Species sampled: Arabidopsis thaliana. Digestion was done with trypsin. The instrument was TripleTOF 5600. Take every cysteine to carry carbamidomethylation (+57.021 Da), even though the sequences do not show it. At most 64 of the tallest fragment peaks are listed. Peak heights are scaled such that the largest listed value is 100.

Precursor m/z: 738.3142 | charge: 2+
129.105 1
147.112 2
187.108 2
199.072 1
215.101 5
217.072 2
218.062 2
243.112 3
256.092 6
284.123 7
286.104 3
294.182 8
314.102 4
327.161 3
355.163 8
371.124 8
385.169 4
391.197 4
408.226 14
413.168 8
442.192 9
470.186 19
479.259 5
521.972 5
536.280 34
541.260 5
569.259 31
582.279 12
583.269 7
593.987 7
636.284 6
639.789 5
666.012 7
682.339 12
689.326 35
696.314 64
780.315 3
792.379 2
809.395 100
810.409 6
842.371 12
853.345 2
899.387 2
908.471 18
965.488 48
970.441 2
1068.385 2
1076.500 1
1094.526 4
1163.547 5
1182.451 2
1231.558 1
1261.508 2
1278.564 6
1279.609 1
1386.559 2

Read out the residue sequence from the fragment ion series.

The precursor, m/z 738.3142 with charge state 2+, has neutral mass 1474.614 Da.

y ions: C-terminus first, starting mass water plus a proton (19.018):
y1 147.112: +128.094 = K
y2 294.182: +147.070 = F
y3 408.226: +114.044 = N
y4 479.259: +71.033 = A
y5 536.280: +57.021 = G
y6 696.314: +160.034 = C(+57.02)
y7 809.395: +113.081 = L/I
y8 908.471: +99.076 = V
y9 965.488: +57.017 = G
y10 1094.526: +129.038 = E
y11 1261.508: +166.982 = S(+79.97)
Step from the final y ion to the whole peptide (MH+): 214.11 = maybe D + V, or L/I + T; order not shown

b series read N-terminus first; origin at a proton (1.007):
b2 215.101: +214.094 = maybe D + V; order not shown
b ion 780.315: +565.214 = a gap that this step does not resolve
b ion 1182.451: +402.136 = a gap that this step does not resolve
Last b ion to MH+ minus water: 275.16 = maybe F + K; order not shown

The steps fix [gap 214.094]S[Phospho]EGVLCGANFK, where a mass stands for residues that they leave open. L is written for L/I.

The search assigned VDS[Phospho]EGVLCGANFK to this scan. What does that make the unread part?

Gap 214.094 -> VD (214.095)
Calculated mass 1474.616 Da; observed 1474.614 Da.

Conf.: near certain
Peak annotations:
m/z 147.11: y1
m/z 187.11: a2
m/z 215.10: b2
m/z 284.12: b3-98
m/z 294.18: y2
m/z 391.20: y3-17
m/z 408.23: y3
m/z 413.17: b4-98
m/z 470.19: b5-98
m/z 479.26: y4
m/z 536.28: y5
m/z 569.26: b6-98
m/z 582.28: y11-98^2
m/z 639.79: y12-98^2
m/z 682.34: b7-98
m/z 689.33: precursor-98^2
m/z 696.31: y6
m/z 780.32: b7
m/z 792.38: y7-17
m/z 809.40: y7
m/z 842.37: b8-98
m/z 899.39: b9-98
m/z 908.47: y8
m/z 965.49: y9
m/z 970.44: b10-98
m/z 1076.50: y10-18
m/z 1094.53: y10
m/z 1163.55: y11-98
m/z 1182.45: b11
m/z 1231.56: b12-98
m/z 1261.51: y11
m/z 1278.56: y12-98